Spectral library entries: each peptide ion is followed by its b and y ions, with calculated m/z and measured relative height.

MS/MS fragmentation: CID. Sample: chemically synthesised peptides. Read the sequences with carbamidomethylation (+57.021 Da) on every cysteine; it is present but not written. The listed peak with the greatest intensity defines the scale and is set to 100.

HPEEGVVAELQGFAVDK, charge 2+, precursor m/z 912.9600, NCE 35
<peaks>
- 262.140 : 2 "y2"
- 361.208 : 7 "y3"
- 364.162 : 2 "b3"
- 410.203 : 2 "b8^2"
- 432.245 : 8 "y4"
- 439.243 : 1 "y8^2"
- 493.204 : 4 "b4"
- 531.267 : 3 "b10^2"
- 539.282 : 1 "y10^2"
- 550.226 : 1 "b5"
- 579.314 : 4 "y5"
- 623.807 : 4 "b12^2"
- 636.335 : 19 "y6"
- 638.351 : 3 "y12^2"
- 649.294 : 13 "b6"
- 697.341 : 4 "b13^2"
- 731.383 : 3 "y14^2"
- 732.859 : 5 "b14^2"
- 748.362 : 17 "b7"
- 764.394 : 15 "y7"
- 782.394 : 7 "b15^2"
- 795.904 : 1 "y15^2"
- 819.400 : 11 "b8"
- 839.907 : 5 "b16^2"
- 844.430 : 100 "y16^2"
- 877.478 : 32 "y8"
- 948.442 : 17 "b9"
- 1006.520 : 9 "y9"
- 1061.526 : 14 "b10"
- 1077.557 : 26 "y10"
- 1176.626 : 27 "y11"
- 1189.585 : 12 "b11"
- 1246.606 : 8 "b12"
- 1275.694 : 5 "y12"
- 1332.716 : 12 "y13"
- 1393.675 : 10 "b13"
- 1461.758 : 31 "y14"
- 1464.712 : 9 "b14"
- 1563.780 : 7 "b15"
- 1590.801 : 74 "y15"
- 1678.807 : 14 "b16"
- 1687.854 : 5 "y16"
</peaks>

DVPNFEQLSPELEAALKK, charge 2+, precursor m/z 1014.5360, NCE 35
<peaks>
- 312.155 : 1 "b3"
- 388.292 : 4 "y3"
- 426.198 : 2 "b4"
- 459.329 : 6 "y4"
- 530.366 : 15 "y5"
- 543.314 : 1 "y10^2"
- 573.267 : 8 "b5"
- 659.409 : 9 "y6"
- 702.309 : 9 "b6"
- 728.406 : 3 "y13^2"
- 772.493 : 14 "y7"
- 801.940 : 4 "y14^2"
- 830.368 : 6 "b7"
- 858.962 : 3 "y15^2"
- 901.535 : 7 "y8"
- 941.483 : 3 "b17^2"
- 943.452 : 24 "b8"
- 998.588 : 90 "y9"
- 1030.484 : 9 "b9"
- 1085.620 : 100 "y10"
- 1127.537 : 1 "b10"
- 1198.704 : 34 "y11"
- 1256.579 : 2 "b11"
- 1326.763 : 23 "y12"
- 1369.663 : 2 "b12"
- 1455.805 : 21 "y13"
- 1498.706 : 3 "b13"
- 1569.743 : 2 "b14"
- 1602.874 : 3 "y14"
- 1640.780 : 2 "b15"
- 1716.917 : 1 "y15"
- 1753.864 : 2 "b16"
- 1813.969 : 1 "y16"
- 1881.959 : 1 "b17"
</peaks>

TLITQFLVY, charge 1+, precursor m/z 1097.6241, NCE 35
<peaks>
- 394.234 : 1 "y3"
- 429.271 : 1 "b4"
- 541.302 : 1 "y4"
- 557.329 : 2 "b5"
- 669.361 : 8 "y5"
- 704.398 : 10 "b6"
- 770.408 : 8 "y6"
- 817.482 : 24 "b7"
- 883.492 : 1 "y7"
- 916.550 : 100 "b8"
</peaks>

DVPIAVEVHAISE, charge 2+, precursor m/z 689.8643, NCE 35
<peaks>
- 215.103 : 1 "b2"
- 235.092 : 26 "y2"
- 312.155 : 1 "b3"
- 328.174 : 1 "y6^2"
- 348.177 : 1 "y3"
- 419.214 : 1 "y4"
- 425.239 : 2 "b4"
- 442.230 : 1 "y8^2"
- 480.761 : 1 "b9^2"
- 496.277 : 5 "b5"
- 516.280 : 3 "b10^2"
- 534.290 : 1 "y10^2"
- 556.273 : 6 "y5"
- 572.822 : 9 "b11^2"
- 582.817 : 100 "y11^2"
- 595.345 : 7 "b6"
- 616.338 : 19 "b12^2"
- 632.351 : 1 "y12^2"
- 655.341 : 4 "y6"
- 724.388 : 2 "b7"
- 784.384 : 10 "y7"
- 823.456 : 4 "b8"
- 883.452 : 7 "y8"
- 954.489 : 7 "y9"
- 960.515 : 3 "b9"
- 1031.552 : 6 "b10"
- 1067.573 : 1 "y10"
- 1144.636 : 78 "b11"
- 1164.626 : 5 "y11"
- 1231.668 : 4 "b12"
</peaks>

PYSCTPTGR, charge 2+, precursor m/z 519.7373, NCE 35
<peaks>
- 175.119 : 1 "y1"
- 232.140 : 1 "y2"
- 261.123 : 21 "b2"
- 266.148 : 1 "y5^2"
- 333.188 : 1 "y3"
- 346.163 : 1 "y6^2"
- 348.155 : 9 "b3"
- 389.679 : 1 "y7^2"
- 430.241 : 22 "y4"
- 471.211 : 3 "y8^2"
- 508.186 : 4 "b4"
- 531.289 : 11 "y5"
- 609.234 : 5 "b5"
- 691.319 : 16 "y6"
- 706.286 : 1 "b6"
- 778.351 : 100 "y7"
- 807.334 : 1 "b7"
- 864.356 : 1 "b8"
- 941.415 : 12 "y8"
</peaks>

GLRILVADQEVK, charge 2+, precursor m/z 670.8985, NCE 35
<peaks>
- 246.181 : 16 "y2"
- 326.729 : 1 "b6^2"
- 327.214 : 6 "b3"
- 345.177 : 1 "y6^2"
- 362.247 : 1 "b7^2"
- 375.224 : 2 "y3"
- 419.761 : 2 "b8^2"
- 440.298 : 2 "b4"
- 451.253 : 1 "y8^2"
- 483.790 : 4 "b9^2"
- 503.282 : 34 "y4"
- 548.311 : 12 "b10^2"
- 553.382 : 13 "b5"
- 585.846 : 2 "y10^2"
- 597.846 : 1 "b11^2"
- 618.309 : 8 "y5"
- 642.388 : 2 "y11^2"
- 652.450 : 30 "b6"
- 689.346 : 12 "y6"
- 723.488 : 17 "b7"
- 788.415 : 9 "y7"
- 838.515 : 100 "b8"
- 901.499 : 5 "y8"
- 966.573 : 14 "b9"
- 1014.583 : 8 "y9"
- 1095.616 : 70 "b10"
- 1170.684 : 1 "y10"
- 1194.684 : 31 "b11"
</peaks>

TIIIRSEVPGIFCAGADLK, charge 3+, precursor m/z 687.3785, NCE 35
<peaks>
- 215.139 : 3 "b2"
- 252.145 : 1 "y5^2"
- 260.197 : 5 "y2"
- 287.663 : 1 "y6^2"
- 299.208 : 1 "b5^2"
- 328.223 : 2 "b3"
- 342.724 : 1 "b6^2"
- 367.679 : 2 "y7^2"
- 375.224 : 3 "y3"
- 407.245 : 2 "b7^2"
- 441.213 : 13 "y8^2"
- 441.307 : 13 "b4"
- 446.261 : 3 "y4"
- 456.779 : 14 "b8^2"
- 497.755 : 3 "y9^2"
- 503.282 : 13 "y5"
- 505.306 : 4 "b9^2"
- 526.266 : 2 "y10^2"
- 533.816 : 8 "b10^2"
- 574.320 : 9 "y6"
- 574.792 : 100 "y11^2"
- 590.358 : 47 "b11^2"
- 597.408 : 4 "b5"
- 624.326 : 18 "y12^2"
- 663.893 : 19 "b12^2"
- 732.364 : 1 "y14^2"
- 734.350 : 21 "y7"
- 743.908 : 7 "b13^2"
- 779.427 : 8 "b14^2"
- 807.937 : 4 "b15^2"
- 810.414 : 5 "y15^2"
- 813.483 : 14 "b7"
- 843.456 : 10 "b16^2"
- 866.956 : 16 "y16^2"
- 881.419 : 39 "y8"
- 900.969 : 2 "b17^2"
- 912.551 : 77 "b8"
- 923.498 : 85 "y17^2"
- 980.040 : 1 "y18^2"
- 994.503 : 2 "y9"
- 1009.604 : 1 "b9"
- 1051.524 : 5 "y10"
- 1066.625 : 5 "b10"
- 1148.577 : 18 "y11"
- 1179.710 : 6 "b11"
- 1247.645 : 1 "y12"
- 1326.778 : 1 "b12"
- 1486.809 : 1 "b13"
</peaks>

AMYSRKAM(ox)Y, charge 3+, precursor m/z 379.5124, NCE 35
<peaks>
- 182.081 : 1 "y1"
- 203.085 : 6 "b2"
- 305.144 : 1 "b5^2"
- 329.117 : 1 "y2"
- 342.679 : 1 "y5^2"
- 366.148 : 1 "b3"
- 369.192 : 1 "b6^2"
- 386.195 : 1 "y6^2"
- 400.154 : 1 "y3"
- 404.710 : 1 "b7^2"
- 453.180 : 1 "b4"
- 467.726 : 100 "y7^2"
- 478.228 : 1 "b8^2"
- 533.246 : 14 "y8^2"
- 609.281 : 1 "b5"
- 684.350 : 1 "y5"
- 771.382 : 1 "y6"
</peaks>

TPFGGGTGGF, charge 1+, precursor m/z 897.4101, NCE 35
<peaks>
- 280.129 : 1 "y3"
- 346.176 : 5 "b3"
- 381.177 : 9 "y4"
- 403.198 : 9 "b4"
- 438.198 : 7 "y5"
- 460.219 : 15 "b5"
- 495.220 : 19 "y6"
- 517.241 : 17 "b6"
- 552.241 : 72 "y7"
- 618.288 : 29 "b7"
- 675.310 : 17 "b8"
- 699.310 : 100 "y8"
- 732.331 : 26 "b9"
- 796.362 : 51 "y9"
</peaks>

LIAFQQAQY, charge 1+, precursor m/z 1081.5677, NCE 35
<peaks>
- 310.140 : 1 "y2"
- 381.177 : 3 "y3"
- 445.281 : 2 "b4"
- 509.235 : 11 "y4"
- 573.340 : 10 "b5"
- 637.294 : 10 "y5"
- 701.398 : 26 "b6"
- 772.435 : 60 "b7"
- 784.362 : 17 "y6"
- 855.400 : 23 "y7"
- 900.494 : 100 "b8"
- 968.484 : 1 "y8"
</peaks>

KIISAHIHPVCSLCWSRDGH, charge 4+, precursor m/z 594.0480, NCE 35
<peaks>
- 178.139 : 1 "b3^2"
- 191.091 : 1 "y5^3"
- 213.098 : 5 "y2"
- 242.186 : 3 "b2"
- 242.617 : 3 "y4^2"
- 253.117 : 1 "y6^3"
- 255.166 : 1 "b7^3"
- 257.173 : 1 "b5^2"
- 286.133 : 1 "y5^2"
- 306.461 : 1 "y7^3"
- 325.703 : 1 "b6^2"
- 328.125 : 2 "y3"
- 333.203 : 1 "b9^3"
- 344.156 : 1 "y8^3"
- 355.270 : 2 "b3"
- 366.226 : 1 "b10^3"
- 373.166 : 1 "y9^3"
- 379.172 : 4 "y6^2"
- 382.245 : 2 "b7^2"
- 426.510 : 2 "y10^3"
- 442.302 : 4 "b4"
- 448.580 : 2 "b12^3"
- 450.774 : 11 "b8^2"
- 459.188 : 9 "y7^2"
- 459.533 : 9 "y11^3"
- 484.226 : 5 "y4"
- 486.275 : 4 "b13^3"
- 491.884 : 13 "y12^3"
- 499.301 : 2 "b9^2"
- 513.340 : 4 "b5"
- 515.730 : 4 "y8^2"
- 537.570 : 7 "y13^3"
- 539.618 : 3 "b14^3"
- 548.835 : 5 "b10^2"
- 559.246 : 7 "y9^2"
- 571.258 : 15 "y5"
- 575.265 : 8 "y14^3"
- 620.951 : 5 "y15^3"
- 639.261 : 15 "y10^2"
- 644.630 : 9 "y16^3"
- 650.398 : 6 "b6"
- 672.366 : 10 "b12^2"
- 673.641 : 29 "y17^3"
- 682.689 : 2 "b17^3"
- 688.795 : 7 "y11^2"
- 711.335 : 100 "y18^3"
- 721.031 : 30 "b18^3"
- 728.908 : 13 "b13^2"
- 737.322 : 60 "y12^2"
- 740.038 : 14 "b19^3"
- 757.338 : 17 "y6"
- 763.482 : 27 "b7"
- 805.851 : 20 "y13^2"
- 808.924 : 4 "b14^2"
- 862.393 : 7 "y14^2"
- 900.541 : 7 "b8"
- 917.368 : 15 "y7"
- 930.923 : 3 "y15^2"
- 945.479 : 1 "b16^2"
- 966.441 : 2 "y16^2"
- 997.594 : 1 "b9"
- 1009.957 : 9 "y17^2"
- 1023.530 : 1 "b17^2"
- 1030.452 : 1 "y8"
- 1066.499 : 1 "y18^2"
- 1081.043 : 1 "b18^2"
- 1096.663 : 1 "b10"
- 1117.484 : 1 "y9"
- 1256.693 : 1 "b11"
- 1277.515 : 1 "y10"
- 1376.583 : 1 "y11"
- 1456.809 : 1 "b13"
- 1473.636 : 1 "y12"
- 1610.695 : 1 "y13"
</peaks>